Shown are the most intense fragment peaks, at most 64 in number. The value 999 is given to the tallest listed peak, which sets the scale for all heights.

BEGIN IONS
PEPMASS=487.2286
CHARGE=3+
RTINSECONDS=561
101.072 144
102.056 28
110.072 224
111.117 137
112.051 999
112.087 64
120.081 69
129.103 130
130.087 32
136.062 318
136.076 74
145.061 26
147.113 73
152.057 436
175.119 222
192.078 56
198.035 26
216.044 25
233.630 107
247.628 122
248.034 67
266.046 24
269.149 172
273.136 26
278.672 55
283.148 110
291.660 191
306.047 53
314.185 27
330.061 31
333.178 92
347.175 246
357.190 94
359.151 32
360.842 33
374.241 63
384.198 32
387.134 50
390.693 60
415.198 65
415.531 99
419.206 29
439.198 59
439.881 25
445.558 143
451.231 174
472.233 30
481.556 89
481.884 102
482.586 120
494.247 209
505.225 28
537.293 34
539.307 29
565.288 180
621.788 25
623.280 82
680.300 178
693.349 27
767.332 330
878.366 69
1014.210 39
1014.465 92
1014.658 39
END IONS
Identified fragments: 101.07 [immonium Q], 102.06 [immonium E], 110.07 [immonium H], 112.09 [immonium R-NH3], 120.08 [immonium F], 175.12 [y1], 247.63 [b4++], 283.15 [b5++], 347.18 [b6++], 357.19 [b3], 390.69 [b7++], 419.21 [b8++], 439.20 [b9-NH3++], 451.23 [y3], 481.56 [parent-NH3+++], 494.25 [b4], 505.23 [b10++], 537.29 [a5], 565.29 [b5], 621.79 [y11-NH3++], 623.28 [y5], 680.30 [y6], 693.35 [b6], 767.33 [y7], 878.37 [y8-NH3]
What it could be: {"AERHAQSGGDFER": "99%"}
Mods: none
Chemical formula: C59H90N22O22
Precursor mass error: +2.7 ppm
Matched intensity: 41%
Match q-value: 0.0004
Protein: Phosphohistidine phosphatase SixA (sixA, A0A0H3C5R5)
Protein positions: 12-24
Species: Caulobacter vibrioides

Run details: The sample comes from Caulobacter vibrioides NA1000. The sample: strain: NA1000; material: cells; genotype: wild type; time: exponential phase; medium: PYE; extract: SCX fraction, IMAC phosphopeptide enrichment. Protease used: trypsin. Which instrument and fragmentation? Q Exactive and HCD.